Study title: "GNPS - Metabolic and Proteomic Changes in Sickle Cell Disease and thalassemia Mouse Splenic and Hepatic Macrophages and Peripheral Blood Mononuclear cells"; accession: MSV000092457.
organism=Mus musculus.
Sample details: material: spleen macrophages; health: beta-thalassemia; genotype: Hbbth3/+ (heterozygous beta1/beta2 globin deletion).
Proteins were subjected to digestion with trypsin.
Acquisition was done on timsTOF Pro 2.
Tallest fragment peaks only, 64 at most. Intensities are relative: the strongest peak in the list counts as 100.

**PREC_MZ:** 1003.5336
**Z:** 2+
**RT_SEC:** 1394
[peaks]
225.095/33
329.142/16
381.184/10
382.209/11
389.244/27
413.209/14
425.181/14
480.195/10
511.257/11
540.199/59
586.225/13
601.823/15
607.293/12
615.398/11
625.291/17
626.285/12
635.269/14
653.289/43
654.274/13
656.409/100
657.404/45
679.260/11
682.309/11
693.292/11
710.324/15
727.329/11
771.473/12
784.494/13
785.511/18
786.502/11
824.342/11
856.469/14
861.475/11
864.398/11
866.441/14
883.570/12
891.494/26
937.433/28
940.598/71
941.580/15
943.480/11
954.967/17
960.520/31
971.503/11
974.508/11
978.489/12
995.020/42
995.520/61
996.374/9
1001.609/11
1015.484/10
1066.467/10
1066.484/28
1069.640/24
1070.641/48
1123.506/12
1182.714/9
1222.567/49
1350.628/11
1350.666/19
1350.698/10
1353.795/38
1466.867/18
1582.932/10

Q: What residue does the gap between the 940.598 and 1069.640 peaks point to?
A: Gap 129.042: glutamate (E), residue mass 129.043.

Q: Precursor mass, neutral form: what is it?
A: Mass (neutral) 2005.053 Da, computed as (m/z − 1.00728) × 2.

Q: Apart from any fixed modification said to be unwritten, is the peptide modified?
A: Nope.

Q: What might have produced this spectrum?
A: SHAEDLGNLEGVKPAVLTR (0.99)

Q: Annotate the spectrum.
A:
- y3, 389.244
- y6, 656.409
- y7, 784.494
- y8, 883.570
- y9, 940.598
- y10, 1069.640
- y11, 1182.714
- y13, 1353.795
- y14, 1466.867
- y17^2+, 891.494
- b2, 225.095
- b4, 425.181
- b5, 540.199
- b6, 653.289
- b7, 710.324
- b8, 824.342
- b9, 937.433
- b10, 1066.484
- b11, 1123.506
- b12, 1222.567
- b13, 1350.666
- b6-18, 635.269
- a6, 625.291
- parent-17^2+, 995.020
- parent-17^2+ isotope, 995.520

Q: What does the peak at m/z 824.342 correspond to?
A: It is b8 at m/z 824.342: the first 8 residues (SHAEDLGN), charge 1+.

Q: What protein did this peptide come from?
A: Band 3 anion transport protein (Slc4a1, P04919), residues 176 to 194.

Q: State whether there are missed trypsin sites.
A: Zero missed sites.